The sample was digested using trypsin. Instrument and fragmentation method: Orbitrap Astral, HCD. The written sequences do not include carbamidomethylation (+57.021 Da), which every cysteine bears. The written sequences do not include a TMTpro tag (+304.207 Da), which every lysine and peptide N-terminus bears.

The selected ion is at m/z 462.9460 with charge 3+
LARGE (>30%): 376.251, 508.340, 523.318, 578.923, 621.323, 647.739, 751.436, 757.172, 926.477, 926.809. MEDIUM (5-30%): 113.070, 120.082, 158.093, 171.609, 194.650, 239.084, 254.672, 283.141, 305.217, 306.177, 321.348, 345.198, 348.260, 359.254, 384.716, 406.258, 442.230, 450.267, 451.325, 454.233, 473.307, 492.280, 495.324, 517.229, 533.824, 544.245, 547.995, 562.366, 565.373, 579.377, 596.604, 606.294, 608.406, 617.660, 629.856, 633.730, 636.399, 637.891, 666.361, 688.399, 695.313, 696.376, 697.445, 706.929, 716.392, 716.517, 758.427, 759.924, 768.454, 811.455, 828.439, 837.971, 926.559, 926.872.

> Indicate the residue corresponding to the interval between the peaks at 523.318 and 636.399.
The residue matching the gap of 113.081 is leucine or isoleucine (L/I), residue mass 113.084.

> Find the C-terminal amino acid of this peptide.
Lysine, i.e. K.

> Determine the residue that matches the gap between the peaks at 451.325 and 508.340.
The distance between the peaks is 57.015, which fits the residue mass of glycine (G), 57.021.

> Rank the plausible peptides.
AFIDQGK, 95%

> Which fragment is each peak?
451.325	y1
508.340	y2
254.672	y2++
376.251	b1
523.318	b2
636.399	b3
751.436	b4
348.260	a1
495.324	a2
608.406	a3
120.082	imm(F)

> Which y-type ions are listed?
y1 and y2.

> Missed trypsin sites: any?
None present.

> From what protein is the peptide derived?
GTP:AMP phosphotransferase AK3, mitochondrial (AK3, Q9UIJ7), residues 58 to 64.